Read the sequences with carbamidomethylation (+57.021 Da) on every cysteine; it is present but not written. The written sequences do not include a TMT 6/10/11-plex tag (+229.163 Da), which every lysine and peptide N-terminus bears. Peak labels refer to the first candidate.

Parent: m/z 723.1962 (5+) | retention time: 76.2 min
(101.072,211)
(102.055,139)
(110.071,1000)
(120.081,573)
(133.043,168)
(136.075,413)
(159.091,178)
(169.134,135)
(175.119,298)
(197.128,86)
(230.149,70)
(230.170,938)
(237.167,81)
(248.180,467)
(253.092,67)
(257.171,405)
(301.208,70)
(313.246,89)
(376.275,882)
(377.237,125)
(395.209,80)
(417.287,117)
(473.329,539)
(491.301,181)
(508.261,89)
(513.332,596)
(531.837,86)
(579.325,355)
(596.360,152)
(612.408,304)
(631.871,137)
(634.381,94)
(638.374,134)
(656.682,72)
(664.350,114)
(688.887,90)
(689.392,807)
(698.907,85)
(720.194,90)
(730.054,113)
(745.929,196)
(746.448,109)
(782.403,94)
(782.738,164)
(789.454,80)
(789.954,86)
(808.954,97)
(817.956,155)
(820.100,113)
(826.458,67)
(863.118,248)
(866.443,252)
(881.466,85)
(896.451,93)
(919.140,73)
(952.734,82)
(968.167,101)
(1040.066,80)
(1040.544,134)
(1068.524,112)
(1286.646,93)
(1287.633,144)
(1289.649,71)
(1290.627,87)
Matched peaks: 110.071 Imm-H; 230.170 tag ion; 376.275 y1+; 689.392 b8++; 513.332 y2+; 120.081 Imm-F; 257.171 y2++; 612.408 y3+; 863.118 b19+++; 101.072 Imm-Q; 745.929 b9++; 782.738 b17+++ iso1; 817.956 b11++; 596.360 b6++; 102.055 Imm-E; 631.871 b7++; 417.287 b3++; 820.100 b18+++; 808.954 b11-H2O++; 782.403 b17+++; 634.381 y9++; 789.954 b10++ iso1; 531.837 b5++; 698.907 y10++; 1040.066 b15++; 789.454 b10++; 253.092 int(DH)
Proposed peptide: KVFTQEADLSGITDDHELEVSQVVHK 0.99
PTMs: only the fixed ones; Mass error: -0.1 ppm; Matched intensity: 59%; Bonds covered: 16 of 25; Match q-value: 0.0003; From protein: Serpin A3-8 (SERPINA3-8, A6QPQ2); Order not shown by the fragments: K1-F3, T4-Q5, I12-D15, V20-V23

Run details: Species: Bos taurus. Sample conditions: strain: Holstein; material: blood plasma. Cleaved with trypsin. The instrument in this experiment was Q Exactive Plus.